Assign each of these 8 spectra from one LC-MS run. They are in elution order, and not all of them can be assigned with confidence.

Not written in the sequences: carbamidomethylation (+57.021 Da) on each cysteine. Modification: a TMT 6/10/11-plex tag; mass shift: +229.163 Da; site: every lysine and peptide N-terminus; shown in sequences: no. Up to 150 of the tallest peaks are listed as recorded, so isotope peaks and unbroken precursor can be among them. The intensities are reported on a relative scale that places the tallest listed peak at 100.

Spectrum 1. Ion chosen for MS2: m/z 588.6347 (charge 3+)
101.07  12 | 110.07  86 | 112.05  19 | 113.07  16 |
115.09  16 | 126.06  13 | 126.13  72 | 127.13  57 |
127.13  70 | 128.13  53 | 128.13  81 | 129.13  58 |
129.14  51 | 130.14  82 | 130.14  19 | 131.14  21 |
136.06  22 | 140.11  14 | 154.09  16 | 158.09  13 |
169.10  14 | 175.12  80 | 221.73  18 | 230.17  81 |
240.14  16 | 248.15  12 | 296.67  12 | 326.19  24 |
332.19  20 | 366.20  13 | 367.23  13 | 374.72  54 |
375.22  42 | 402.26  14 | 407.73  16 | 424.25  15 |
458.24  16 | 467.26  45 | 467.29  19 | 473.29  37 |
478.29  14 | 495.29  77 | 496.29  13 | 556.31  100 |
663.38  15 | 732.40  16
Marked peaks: 175.12 (y1 +R) | 367.23 (b1 +H) | 424.25 (b2 +G) | 495.29 (b3 +A) | 248.15 (b3^2) | 296.67 (b4^2 +P) | 663.38 (b5 +A) | 332.19 (b5^2) | 158.09 (y1-17) | 326.19 (y6-98^2) | 374.72 (y7-98^2) | 467.29 (a3) | 169.10 (AP internal) | 240.14 (APA internal) | 110.07 (immonium H) | 230.17 (intact tag) | 126.13 (reporter ion) | 127.13 (reporter ion) | 127.13 (reporter ion) | 128.13 (reporter ion) | 128.13 (reporter ion) | 129.13 (reporter ion) | 129.14 (reporter ion) | 130.14 (reporter ion) | 130.14 (reporter ion) | 131.14 (reporter ion) | 375.22 (y7-98^2 isotope)
Rank 1: HGAPAAPSPPPRGS(+79.97)R
Confidence in the match: 0.90
Other candidates: HGAPAAPS(+79.97)PPPRGSR (0.05)
Positional isomers that this scan does not fully resolve.
Molecular formula: C70[13C]4H120N24[15N]O23P

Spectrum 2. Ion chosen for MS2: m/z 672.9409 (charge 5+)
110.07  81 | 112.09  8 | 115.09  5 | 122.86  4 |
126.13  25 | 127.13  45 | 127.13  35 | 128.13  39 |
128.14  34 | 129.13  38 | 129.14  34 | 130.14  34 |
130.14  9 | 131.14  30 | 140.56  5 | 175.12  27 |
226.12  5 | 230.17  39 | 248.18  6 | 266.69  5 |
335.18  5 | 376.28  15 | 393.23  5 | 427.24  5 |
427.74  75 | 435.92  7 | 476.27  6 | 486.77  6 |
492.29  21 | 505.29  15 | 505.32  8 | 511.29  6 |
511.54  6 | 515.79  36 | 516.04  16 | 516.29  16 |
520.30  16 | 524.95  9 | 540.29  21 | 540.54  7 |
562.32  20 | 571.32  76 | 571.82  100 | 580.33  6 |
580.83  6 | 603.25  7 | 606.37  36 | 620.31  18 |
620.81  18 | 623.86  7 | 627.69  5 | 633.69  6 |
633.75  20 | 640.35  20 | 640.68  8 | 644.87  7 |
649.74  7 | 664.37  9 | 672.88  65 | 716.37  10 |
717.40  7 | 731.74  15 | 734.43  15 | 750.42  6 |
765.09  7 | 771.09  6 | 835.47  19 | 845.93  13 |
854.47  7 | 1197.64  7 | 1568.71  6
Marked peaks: 376.28 (y1 +K) | 505.32 (y2 +E) | 606.37 (y3 +T) | 734.43 (y4 +Q) | 835.47 (y5 +T) | 486.77 (y6^2 +H) | 1197.64 (y8 +PQ) | 845.93 (y13^2) | 393.23 (b5^2) | 717.40 (y4-17) | 854.47 (b6-98) | 427.74 (b6-98^2) | 476.27 (b7-98^2) | 110.07 (immonium H) | 112.09 (immonium R-17) | 230.17 (intact tag) | 126.13 (reporter ion) | 127.13 (reporter ion) | 127.13 (reporter ion) | 128.13 (reporter ion) | 128.14 (reporter ion) | 129.13 (reporter ion) | 129.14 (reporter ion) | 130.14 (reporter ion) | 130.14 (reporter ion) | 131.14 (reporter ion)
Rank 1: DRNLGS(+79.97)PPKS(+79.97)PTHASPQHTQTEK
Confidence in the match: 0.85
Other candidates: DRNLGS(+79.97)PPKSPTHAS(+79.97)PQHTQTEK (0.10)
Positional isomers that this scan does not fully resolve.
Molecular formula: C129[13C]12H231N38[15N]3O49P2

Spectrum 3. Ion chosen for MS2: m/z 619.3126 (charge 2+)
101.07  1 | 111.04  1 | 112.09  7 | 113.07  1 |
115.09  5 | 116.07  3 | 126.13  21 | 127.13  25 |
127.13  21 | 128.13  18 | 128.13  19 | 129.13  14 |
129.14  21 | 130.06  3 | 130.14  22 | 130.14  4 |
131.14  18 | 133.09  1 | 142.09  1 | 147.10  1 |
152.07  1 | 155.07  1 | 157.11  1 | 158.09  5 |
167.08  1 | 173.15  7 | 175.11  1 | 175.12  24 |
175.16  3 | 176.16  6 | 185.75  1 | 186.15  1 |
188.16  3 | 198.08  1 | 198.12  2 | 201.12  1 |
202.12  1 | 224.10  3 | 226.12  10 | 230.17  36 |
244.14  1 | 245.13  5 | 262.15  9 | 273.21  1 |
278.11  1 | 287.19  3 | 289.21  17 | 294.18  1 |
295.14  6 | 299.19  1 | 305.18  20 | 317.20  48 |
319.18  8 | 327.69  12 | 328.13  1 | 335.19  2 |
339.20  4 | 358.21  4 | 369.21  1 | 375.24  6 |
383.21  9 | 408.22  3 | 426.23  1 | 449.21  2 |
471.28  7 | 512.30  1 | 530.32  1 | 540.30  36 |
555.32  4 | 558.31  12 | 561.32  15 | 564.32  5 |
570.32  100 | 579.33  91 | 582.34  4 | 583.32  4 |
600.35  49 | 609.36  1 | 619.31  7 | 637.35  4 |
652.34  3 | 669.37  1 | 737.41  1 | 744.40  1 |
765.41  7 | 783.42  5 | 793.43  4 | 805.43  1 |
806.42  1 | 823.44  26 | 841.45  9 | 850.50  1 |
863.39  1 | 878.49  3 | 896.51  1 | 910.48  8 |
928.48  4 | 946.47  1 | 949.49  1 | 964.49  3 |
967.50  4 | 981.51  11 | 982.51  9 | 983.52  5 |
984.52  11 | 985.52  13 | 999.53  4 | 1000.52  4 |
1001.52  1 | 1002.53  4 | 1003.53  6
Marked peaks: 175.12 (y1 +R) | 262.15 (y2 +S) | 375.24 (y3 +L) | 600.35 (y5 +PQ) | 317.20 (b1 +S) | 471.28 (b3 +PG) | 863.39 (b6 +S(+79.97)PQ) | 157.11 (y1-18) | 158.09 (y1-17) | 244.14 (y2-18) | 245.13 (y2-17) | 358.21 (y3-17) | 582.34 (y5-18) | 583.32 (y5-17) | 669.37 (y6-98) | 335.19 (y6-98^2) | 823.44 (y8-98) | 540.30 (b4-98) | 637.35 (b5-98) | 765.41 (b6-98) | 878.49 (b7-98) | 289.21 (a1) | 570.32 (parent-98^2) | 619.31 (parent^2) | 198.12 (PQ-28 internal) | 201.12 (LS internal) | 226.12 (PQ internal) | 339.20 (PQL internal) | 426.23 (PQLS internal) | 101.07 (immonium Q) | 112.09 (immonium R-17) | 230.17 (intact tag) | 126.13 (reporter ion) | 127.13 (reporter ion) | 127.13 (reporter ion) | 128.13 (reporter ion) | 128.13 (reporter ion) | 129.13 (reporter ion) | 129.14 (reporter ion) | 130.14 (reporter ion) | 130.14 (reporter ion) | 131.14 (reporter ion)
Rank 1: SPGS(+79.97)PQLSR
Confidence in the match: 0.99
Molecular formula: C46[13C]4H86N14[15N]O19P

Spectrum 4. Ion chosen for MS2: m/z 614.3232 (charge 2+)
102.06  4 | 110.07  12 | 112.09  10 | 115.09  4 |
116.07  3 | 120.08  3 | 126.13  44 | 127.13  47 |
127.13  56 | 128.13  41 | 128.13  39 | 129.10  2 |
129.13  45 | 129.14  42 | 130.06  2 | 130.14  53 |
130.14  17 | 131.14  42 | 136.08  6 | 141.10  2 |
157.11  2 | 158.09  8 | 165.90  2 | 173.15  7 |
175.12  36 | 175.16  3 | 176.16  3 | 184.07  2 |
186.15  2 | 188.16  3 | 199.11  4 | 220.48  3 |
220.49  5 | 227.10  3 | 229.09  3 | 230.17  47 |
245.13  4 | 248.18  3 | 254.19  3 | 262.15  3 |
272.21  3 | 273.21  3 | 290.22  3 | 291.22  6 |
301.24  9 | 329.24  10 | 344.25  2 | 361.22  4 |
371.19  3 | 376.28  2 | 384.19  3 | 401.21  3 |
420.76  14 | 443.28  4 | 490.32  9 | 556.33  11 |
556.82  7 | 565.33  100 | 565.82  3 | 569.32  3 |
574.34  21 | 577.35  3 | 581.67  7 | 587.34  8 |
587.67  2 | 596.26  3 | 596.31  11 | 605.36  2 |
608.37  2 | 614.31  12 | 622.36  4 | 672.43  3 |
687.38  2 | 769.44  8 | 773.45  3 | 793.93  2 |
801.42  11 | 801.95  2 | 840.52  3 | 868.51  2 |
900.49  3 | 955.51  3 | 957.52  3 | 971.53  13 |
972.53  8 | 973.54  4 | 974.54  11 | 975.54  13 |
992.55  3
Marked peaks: 175.12 (y1 +R) | 262.15 (y2 +S) | 361.22 (y3 +V) | 329.24 (b1 +V) | 443.28 (b2 +N) | 587.34 (b4 +GS) | 157.11 (y1-18) | 158.09 (y1-17) | 245.13 (y2-17) | 687.38 (y7-98) | 801.42 (y8-98) | 401.21 (y8-98^2) | 569.32 (b4-18) | 769.44 (b6-98) | 868.51 (b7-98) | 301.24 (a1) | 565.33 (parent-98^2) | 112.09 (immonium R-17) | 230.17 (intact tag) | 126.13 (reporter ion) | 127.13 (reporter ion) | 127.13 (reporter ion) | 128.13 (reporter ion) | 128.13 (reporter ion) | 129.13 (reporter ion) | 129.14 (reporter ion) | 130.14 (reporter ion) | 130.14 (reporter ion) | 131.14 (reporter ion)
Rank 1: VNGSLS(+79.97)VSR
Confidence in the match: 0.95
Molecular formula: C45[13C]4H88N14[15N]O19P

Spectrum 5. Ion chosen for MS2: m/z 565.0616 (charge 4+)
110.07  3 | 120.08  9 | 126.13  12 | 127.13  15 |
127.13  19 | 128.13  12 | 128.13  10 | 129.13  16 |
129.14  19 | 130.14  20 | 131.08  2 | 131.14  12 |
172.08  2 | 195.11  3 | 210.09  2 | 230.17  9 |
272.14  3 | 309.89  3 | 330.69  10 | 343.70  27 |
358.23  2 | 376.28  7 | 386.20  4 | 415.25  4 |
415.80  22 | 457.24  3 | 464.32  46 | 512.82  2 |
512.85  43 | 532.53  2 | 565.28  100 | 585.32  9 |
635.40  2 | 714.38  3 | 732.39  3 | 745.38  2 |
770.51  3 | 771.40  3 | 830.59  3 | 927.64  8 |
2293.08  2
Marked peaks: 376.28 (y1 +K) | 830.59 (y3 +PK) | 415.80 (y3^2) | 927.64 (y4 +P) | 464.32 (y4^2) | 309.89 (y4^3) | 512.85 (y5^2 +P) | 635.40 (y8^2 +SSA) | 358.23 (b2 +GA) | 415.25 (b3 +G) | 585.32 (b5-98) | 732.39 (b6-98) | 195.11 (PP internal) | 120.08 (immonium F) | 230.17 (intact tag) | 126.13 (reporter ion) | 127.13 (reporter ion) | 127.13 (reporter ion) | 128.13 (reporter ion) | 128.13 (reporter ion) | 129.13 (reporter ion) | 129.14 (reporter ion) | 130.14 (reporter ion) | 131.14 (reporter ion)
Rank 1: GAGTS(+79.97)FGTSSAPPPKK
Confidence in the match: 0.40
Other candidates: GAGT(+79.97)SFGTSSAPPPKK (0.40); GAGTSFGT(+79.97)SSAPPPKK (0.10)
Positional isomers that this scan does not fully resolve.

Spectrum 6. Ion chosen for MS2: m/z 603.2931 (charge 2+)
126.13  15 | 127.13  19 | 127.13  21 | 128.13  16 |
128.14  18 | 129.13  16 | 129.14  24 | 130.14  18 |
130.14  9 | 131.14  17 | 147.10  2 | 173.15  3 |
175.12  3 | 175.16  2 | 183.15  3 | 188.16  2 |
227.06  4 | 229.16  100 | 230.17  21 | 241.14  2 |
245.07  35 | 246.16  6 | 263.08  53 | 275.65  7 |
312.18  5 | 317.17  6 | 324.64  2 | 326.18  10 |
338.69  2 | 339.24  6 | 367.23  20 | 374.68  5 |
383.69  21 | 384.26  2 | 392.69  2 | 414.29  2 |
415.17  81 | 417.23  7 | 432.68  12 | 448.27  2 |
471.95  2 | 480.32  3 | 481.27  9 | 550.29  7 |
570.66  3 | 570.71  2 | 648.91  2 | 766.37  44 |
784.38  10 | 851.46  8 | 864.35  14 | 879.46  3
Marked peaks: 229.16 (y2 +PL) | 367.23 (b1 +H) | 481.27 (b2 +N) | 864.35 (b5 +S(+79.97)TD) | 432.68 (b5^2) | 550.29 (b3-98) | 326.18 (b4-98^2) | 766.37 (b5-98) | 383.69 (b5-98^2) | 879.46 (b6-98) | 339.24 (a1) | 230.17 (intact tag) | 126.13 (reporter ion) | 127.13 (reporter ion) | 127.13 (reporter ion) | 128.13 (reporter ion) | 128.14 (reporter ion) | 129.13 (reporter ion) | 129.14 (reporter ion) | 130.14 (reporter ion) | 130.14 (reporter ion) | 131.14 (reporter ion)
Rank 1: HNS(+79.97)TDLPL
Confidence in the match: 0.98
Molecular formula: C46[13C]4H82N12[15N]O19P

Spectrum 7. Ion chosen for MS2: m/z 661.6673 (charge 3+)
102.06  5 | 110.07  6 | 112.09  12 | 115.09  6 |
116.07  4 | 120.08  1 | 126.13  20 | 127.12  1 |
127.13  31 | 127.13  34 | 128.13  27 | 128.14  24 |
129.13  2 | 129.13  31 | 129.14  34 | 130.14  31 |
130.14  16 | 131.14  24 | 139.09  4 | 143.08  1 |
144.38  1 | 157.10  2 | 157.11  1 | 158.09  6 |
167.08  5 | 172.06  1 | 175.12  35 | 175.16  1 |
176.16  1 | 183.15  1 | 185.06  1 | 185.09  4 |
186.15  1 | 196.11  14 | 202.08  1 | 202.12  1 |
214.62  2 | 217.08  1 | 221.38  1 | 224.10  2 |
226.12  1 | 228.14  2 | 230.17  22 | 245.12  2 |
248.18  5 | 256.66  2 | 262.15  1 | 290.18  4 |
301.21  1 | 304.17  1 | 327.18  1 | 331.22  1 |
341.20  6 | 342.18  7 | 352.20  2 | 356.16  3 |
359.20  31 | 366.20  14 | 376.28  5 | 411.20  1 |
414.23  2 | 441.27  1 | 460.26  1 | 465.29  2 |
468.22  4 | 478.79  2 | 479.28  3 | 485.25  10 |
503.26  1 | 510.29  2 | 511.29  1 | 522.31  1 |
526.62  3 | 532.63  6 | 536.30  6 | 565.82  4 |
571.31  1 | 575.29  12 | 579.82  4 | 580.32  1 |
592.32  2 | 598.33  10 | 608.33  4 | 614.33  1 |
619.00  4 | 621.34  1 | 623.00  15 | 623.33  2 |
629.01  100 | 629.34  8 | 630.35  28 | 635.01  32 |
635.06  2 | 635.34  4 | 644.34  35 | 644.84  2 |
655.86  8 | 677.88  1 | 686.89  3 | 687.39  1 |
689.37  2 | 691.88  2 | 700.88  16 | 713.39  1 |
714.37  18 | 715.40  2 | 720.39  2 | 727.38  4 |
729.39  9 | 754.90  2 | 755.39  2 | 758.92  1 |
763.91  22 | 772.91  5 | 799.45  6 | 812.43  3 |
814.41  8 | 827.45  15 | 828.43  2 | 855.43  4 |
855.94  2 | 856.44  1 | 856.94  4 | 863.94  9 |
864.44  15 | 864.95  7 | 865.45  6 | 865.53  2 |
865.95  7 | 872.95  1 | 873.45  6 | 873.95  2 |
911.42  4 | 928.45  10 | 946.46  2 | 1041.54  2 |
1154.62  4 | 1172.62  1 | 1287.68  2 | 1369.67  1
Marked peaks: 175.12 (y1 +R) | 262.15 (y2 +S) | 359.20 (y3 +P) | 460.26 (b2 +ET) | 575.29 (b3 +D) | 366.20 (b4^2 +R) | 479.28 (b6^2 +LI) | 536.30 (b7^2 +N) | 579.82 (b8^2 +S) | 1287.68 (b9 +E) | 644.34 (b9^2) | 700.88 (b10^2 +L) | 729.39 (b11^2 +G) | 157.11 (y1-18) | 158.09 (y1-17) | 245.12 (y2-17) | 341.20 (y3-18) | 342.18 (y3-17) | 214.62 (y4-98^2) | 485.25 (y5-98) | 598.33 (y6-98) | 727.38 (y7-98) | 814.41 (y8-98) | 928.45 (y9-98) | 1041.54 (y10-98) | 1154.62 (y11-98) | 655.86 (y12-98^2) | 714.37 (b4-17) | 827.45 (b5-17) | 414.23 (b5-17^2) | 571.31 (b8-17^2) | 691.88 (b10-18^2) | 720.39 (b11-18^2) | 763.91 (b12-98^2) | 812.43 (b13-98^2) | 331.22 (a1) | 629.01 (parent-98^3) | 157.10 (PS-28 internal) | 167.08 (PS-18 internal) | 185.09 (PS internal) | 202.08 (NS internal) | 217.08 (TD internal) | 228.14 (IN internal) | 102.06 (immonium E) | 112.09 (immonium R-17) | 230.17 (intact tag) | 126.13 (reporter ion) | 127.12 (reporter ion) | 127.13 (reporter ion) | 127.13 (reporter ion) | 128.13 (reporter ion) | 128.14 (reporter ion) | 129.13 (reporter ion) | 129.13 (reporter ion) | 129.14 (reporter ion) | 130.14 (reporter ion) | 130.14 (reporter ion) | 131.14 (reporter ion) | 629.34 (parent-98^3 isotope) | 644.84 (b9^2 isotope)
Rank 1: ETDRLINSELGS(+79.97)PSR
Confidence in the match: 0.99
Molecular formula: C76[13C]4H137N23[15N]O32P

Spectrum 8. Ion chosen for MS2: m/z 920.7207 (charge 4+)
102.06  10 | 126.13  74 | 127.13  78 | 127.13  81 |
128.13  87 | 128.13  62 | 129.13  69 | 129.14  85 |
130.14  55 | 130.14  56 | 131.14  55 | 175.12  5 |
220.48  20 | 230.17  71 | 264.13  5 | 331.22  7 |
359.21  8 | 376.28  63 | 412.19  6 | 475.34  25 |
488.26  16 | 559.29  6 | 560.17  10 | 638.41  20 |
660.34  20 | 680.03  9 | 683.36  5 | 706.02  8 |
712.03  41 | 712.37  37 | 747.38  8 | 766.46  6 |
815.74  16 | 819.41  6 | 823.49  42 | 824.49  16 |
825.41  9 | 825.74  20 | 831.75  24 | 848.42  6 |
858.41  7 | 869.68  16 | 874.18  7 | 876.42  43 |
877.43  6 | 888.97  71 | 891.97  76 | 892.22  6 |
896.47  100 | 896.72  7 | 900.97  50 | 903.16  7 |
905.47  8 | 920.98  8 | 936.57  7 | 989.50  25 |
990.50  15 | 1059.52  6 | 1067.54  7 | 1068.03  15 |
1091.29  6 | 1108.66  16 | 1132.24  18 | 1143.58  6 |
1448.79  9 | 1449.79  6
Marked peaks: 376.28 (y1 +K) | 475.34 (y2 +V) | 638.41 (y3 +Y) | 766.46 (y4 +Q) | 823.49 (y5 +G) | 936.57 (y6 +I) | 1108.66 (y8 +AT) | 1448.79 (y11 +PQD) | 359.21 (b1 +E) | 488.26 (b2 +E) | 559.29 (b3 +A) | 660.34 (b4 +T) | 747.38 (b5 +S) | 876.42 (b6 +E) | 989.50 (b7 +L) | 1143.58 (b9 +PG) | 905.47 (b15^2) | 858.41 (b6-18) | 896.47 (b15-18^2) | 1067.54 (b19-98^2) | 331.22 (a1) | 848.42 (a6) | 412.19 (PQDA internal) | 102.06 (immonium E) | 230.17 (intact tag) | 126.13 (reporter ion) | 127.13 (reporter ion) | 127.13 (reporter ion) | 128.13 (reporter ion) | 128.13 (reporter ion) | 129.13 (reporter ion) | 129.14 (reporter ion) | 130.14 (reporter ion) | 130.14 (reporter ion) | 131.14 (reporter ion) | 824.49 (y5 isotope) | 877.43 (b6 isotope) | 990.50 (b7 isotope) | 1449.79 (y11 isotope)
Rank 1: EEATSELPGAERPGRPASS(+79.97)PQDATIGQYVK
Confidence in the match: 0.75
Other candidates: EEATSELPGAERPGRPAS(+79.97)SPQDATIGQYVK (0.25)
Positional isomers that this scan does not fully resolve.

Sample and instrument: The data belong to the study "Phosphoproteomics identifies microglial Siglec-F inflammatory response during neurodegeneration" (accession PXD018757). Taxonomy: Mus musculus. The sample was digested using trypsin. The fragments were produced by HCD.